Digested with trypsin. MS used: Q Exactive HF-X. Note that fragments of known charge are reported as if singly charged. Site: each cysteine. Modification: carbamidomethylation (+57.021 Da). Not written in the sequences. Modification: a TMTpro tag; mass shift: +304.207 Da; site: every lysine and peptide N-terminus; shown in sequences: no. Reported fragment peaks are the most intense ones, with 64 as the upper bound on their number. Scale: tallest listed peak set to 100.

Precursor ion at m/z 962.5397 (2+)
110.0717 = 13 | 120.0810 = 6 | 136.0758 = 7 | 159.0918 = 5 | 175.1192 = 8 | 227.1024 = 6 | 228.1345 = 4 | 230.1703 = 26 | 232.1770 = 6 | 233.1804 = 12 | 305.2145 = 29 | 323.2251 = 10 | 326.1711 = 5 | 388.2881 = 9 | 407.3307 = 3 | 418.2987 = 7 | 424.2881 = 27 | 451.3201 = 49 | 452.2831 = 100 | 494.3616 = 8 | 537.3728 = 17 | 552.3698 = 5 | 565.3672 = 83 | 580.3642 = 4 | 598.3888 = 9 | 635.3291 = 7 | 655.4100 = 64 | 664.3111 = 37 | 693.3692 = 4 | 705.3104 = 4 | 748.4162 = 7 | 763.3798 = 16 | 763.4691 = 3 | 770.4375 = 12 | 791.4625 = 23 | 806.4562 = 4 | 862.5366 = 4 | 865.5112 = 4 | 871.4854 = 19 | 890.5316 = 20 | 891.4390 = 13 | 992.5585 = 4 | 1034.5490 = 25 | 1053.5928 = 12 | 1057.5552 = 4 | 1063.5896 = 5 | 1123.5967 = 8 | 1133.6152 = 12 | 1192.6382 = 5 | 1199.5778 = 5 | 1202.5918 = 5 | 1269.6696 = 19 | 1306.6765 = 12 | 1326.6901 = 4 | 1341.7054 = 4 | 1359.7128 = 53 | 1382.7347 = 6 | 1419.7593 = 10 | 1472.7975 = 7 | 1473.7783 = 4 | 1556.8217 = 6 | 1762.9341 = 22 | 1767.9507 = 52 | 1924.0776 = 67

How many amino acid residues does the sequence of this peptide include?
11 amino acid residues.

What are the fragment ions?
120.0810 -> Imm-F | 136.0758 -> Imm-Y | 227.1024 -> internal-PE | 305.2145 -> cleaved tag | 326.1711 -> internal-PEV | 424.2881 -> a1 | 451.3201 -> y1 | 452.2831 -> b1 | 537.3728 -> a2 | 565.3672 -> b2 | 598.3888 -> y2 | 655.4100 -> y3 | 705.3104 -> internal-PEVYTD | 763.4691 -> a4 | 770.4375 -> y4 | 791.4625 -> b4 | 862.5366 -> a5 | 871.4854 -> y5 | 890.5316 -> b5 | 1034.5490 -> y6 | 1053.5928 -> b6 | 1133.6152 -> y7 | 1269.6696 -> b8 | 1326.6901 -> b9 | 1341.7054 -> y9-H2O | 1359.7128 -> y9 | 1472.7975 -> y10 | 1924.0776 -> precursor

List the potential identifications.
FLPEVYTDGFK (99%)

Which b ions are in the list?
b1, b2, b4, b5, b6, b8 and b9.

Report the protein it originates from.
propionyl-CoA carboxylase (LOC103054318, A0A9F2PML3), residues 52 to 62.